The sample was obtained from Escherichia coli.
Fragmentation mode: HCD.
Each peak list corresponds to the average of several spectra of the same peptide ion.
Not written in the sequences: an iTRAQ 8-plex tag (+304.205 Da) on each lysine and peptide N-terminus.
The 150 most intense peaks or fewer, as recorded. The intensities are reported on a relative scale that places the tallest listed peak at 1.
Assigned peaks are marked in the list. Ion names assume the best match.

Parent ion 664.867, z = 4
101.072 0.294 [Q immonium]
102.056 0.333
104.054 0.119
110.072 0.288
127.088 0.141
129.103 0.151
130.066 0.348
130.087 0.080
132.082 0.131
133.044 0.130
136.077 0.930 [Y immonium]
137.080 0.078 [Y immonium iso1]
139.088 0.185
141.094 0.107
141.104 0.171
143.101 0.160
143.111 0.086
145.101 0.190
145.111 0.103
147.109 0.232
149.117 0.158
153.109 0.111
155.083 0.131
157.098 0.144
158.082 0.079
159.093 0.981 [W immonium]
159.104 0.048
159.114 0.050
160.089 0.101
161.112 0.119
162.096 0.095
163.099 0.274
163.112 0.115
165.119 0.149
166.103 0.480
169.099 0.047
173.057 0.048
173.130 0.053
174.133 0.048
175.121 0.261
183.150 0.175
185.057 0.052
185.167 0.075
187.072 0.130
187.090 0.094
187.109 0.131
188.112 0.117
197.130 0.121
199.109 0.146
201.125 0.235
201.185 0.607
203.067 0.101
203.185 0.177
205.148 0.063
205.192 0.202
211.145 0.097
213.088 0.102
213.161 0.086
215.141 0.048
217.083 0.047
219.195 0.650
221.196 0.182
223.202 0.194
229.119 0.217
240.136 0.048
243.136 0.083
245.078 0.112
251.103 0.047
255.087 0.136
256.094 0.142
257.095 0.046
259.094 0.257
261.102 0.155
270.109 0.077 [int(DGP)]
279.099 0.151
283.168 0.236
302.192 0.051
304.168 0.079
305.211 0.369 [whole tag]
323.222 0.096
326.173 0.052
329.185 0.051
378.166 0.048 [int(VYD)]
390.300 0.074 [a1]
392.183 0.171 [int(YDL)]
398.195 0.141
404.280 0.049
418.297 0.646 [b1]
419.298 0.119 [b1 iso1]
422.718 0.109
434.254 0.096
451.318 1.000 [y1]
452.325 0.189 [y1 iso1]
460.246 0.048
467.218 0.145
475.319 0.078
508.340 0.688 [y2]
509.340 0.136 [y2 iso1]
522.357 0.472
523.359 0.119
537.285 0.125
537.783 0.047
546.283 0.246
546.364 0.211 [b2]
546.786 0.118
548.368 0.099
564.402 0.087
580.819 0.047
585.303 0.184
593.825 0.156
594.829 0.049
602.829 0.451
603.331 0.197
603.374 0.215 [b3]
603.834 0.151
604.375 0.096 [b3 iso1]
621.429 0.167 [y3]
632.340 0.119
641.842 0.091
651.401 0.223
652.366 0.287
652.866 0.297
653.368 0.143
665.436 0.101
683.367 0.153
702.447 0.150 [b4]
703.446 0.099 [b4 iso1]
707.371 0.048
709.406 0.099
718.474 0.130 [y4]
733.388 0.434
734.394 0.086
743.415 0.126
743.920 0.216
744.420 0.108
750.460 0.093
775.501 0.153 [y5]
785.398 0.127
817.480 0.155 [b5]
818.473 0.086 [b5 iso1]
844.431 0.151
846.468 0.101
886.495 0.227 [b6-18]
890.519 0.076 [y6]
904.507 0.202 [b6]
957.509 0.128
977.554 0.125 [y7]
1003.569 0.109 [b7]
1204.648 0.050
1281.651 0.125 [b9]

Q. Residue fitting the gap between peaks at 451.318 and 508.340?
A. Between the peaks lies a gap of 57.022, matching glycine (G), for which the residue mass is 57.021.

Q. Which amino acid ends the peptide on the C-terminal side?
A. K = lysine.

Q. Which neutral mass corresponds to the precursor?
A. Computed: 2655.439 Da. Method: (m/z − 1.00728) × 4.

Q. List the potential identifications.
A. IQGVDSVYDLVWSDGPLGK (99%)

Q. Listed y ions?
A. y1, y2, y3, y4, y5, y6 and y7.

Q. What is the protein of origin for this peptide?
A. Glycine--tRNA ligase alpha subunit (glyQ, P00960), residues 174 to 192.

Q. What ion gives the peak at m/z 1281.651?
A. m/z 1281.651 is assigned as b9, that is, the first 9 residues (IQGVDSVYD), charge 1+.